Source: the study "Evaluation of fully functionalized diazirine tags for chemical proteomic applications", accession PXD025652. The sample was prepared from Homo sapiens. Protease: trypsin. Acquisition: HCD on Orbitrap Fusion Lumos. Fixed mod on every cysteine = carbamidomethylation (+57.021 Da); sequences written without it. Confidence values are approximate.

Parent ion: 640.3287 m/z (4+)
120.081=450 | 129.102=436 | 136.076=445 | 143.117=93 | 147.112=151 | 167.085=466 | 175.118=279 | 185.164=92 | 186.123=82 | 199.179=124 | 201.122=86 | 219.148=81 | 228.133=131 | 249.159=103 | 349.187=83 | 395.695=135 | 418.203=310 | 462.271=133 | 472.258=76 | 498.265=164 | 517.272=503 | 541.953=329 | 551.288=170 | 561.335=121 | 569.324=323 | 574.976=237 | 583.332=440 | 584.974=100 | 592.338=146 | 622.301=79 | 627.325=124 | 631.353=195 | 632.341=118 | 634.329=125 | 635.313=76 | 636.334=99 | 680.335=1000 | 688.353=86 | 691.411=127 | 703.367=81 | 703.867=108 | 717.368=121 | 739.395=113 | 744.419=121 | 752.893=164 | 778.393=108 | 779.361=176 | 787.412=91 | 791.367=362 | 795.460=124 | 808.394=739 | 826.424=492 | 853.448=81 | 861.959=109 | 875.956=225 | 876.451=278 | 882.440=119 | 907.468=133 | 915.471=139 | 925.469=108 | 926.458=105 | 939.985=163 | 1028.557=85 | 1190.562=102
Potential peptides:
1. YGKIVGCSVHKGFAFVQYVNER (confidence 99%)
Modified residues: only the fixed ones
Precursor error: -1.7 ppm
Matched intensity: 52%
Cleavages seen: 12 of 21
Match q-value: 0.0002
Source protein: Heterogeneous nuclear ribonucleoproteins C1/C2 (HNRNPC, P07910)
Residues: 40-61
Species: Homo sapiens
Precursor neutral mass: 2557.286 Da
Explained peaks:
120.081=450 [imm F] | 129.102=436 [n/a] | 136.076=445 [imm Y] | 143.117=93 [n/a] | 147.112=151 [n/a] | 167.085=466 [n/a] | 175.118=279 [y1] | 185.164=92 [n/a] | 186.123=82 [internal GK] | 199.179=124 [n/a] | 201.122=86 [n/a] | 219.148=81 [n/a] | 228.133=131 [internal VQ] | 249.159=103 [n/a] | 349.187=83 [b3] | 395.695=135 [y6-H2O²⁺] | 418.203=310 [y3] | 462.271=133 [b4] | 472.258=76 [n/a] | 498.265=164 [n/a] | 517.272=503 [y4] | 541.953=329 [n/a] | 551.288=170 [n/a] | 561.335=121 [b5] | 569.324=323 [n/a] | 574.976=237 [n/a] | 583.332=440 [n/a] | 584.974=100 [n/a] | 592.338=146 [n/a] | 622.301=79 [n/a] | 627.325=124 [n/a] | 631.353=195 [n/a] | 632.341=118 [n/a] | 634.329=125 [n/a] | 635.313=76 [n/a] | 636.334=99 [n/a] | 680.335=1000 [y5] | 688.353=86 [n/a] | 691.411=127 [n/a] | 703.367=81 [n/a] | 703.867=108 [n/a] | 717.368=121 [b13²⁺] | 739.395=113 [n/a] | 744.419=121 [n/a] | 752.893=164 [b14²⁺] | 778.393=108 [b7] | 779.361=176 [n/a] | 787.412=91 [n/a] | 791.367=362 [y6-NH3] | 795.460=124 [n/a] | 808.394=739 [y6] | 826.424=492 [b15²⁺] | 853.448=81 [n/a] | 861.959=109 [n/a] | 875.956=225 [b16²⁺] | 876.451=278 [b16²⁺ iso1] | 882.440=119 [y15-NH3²⁺] | 907.468=133 [y7] | 915.471=139 [n/a] | 925.469=108 [n/a] | 926.458=105 [n/a] | 939.985=163 [b17²⁺] | 1028.557=85 [n/a] | 1190.562=102 [n/a]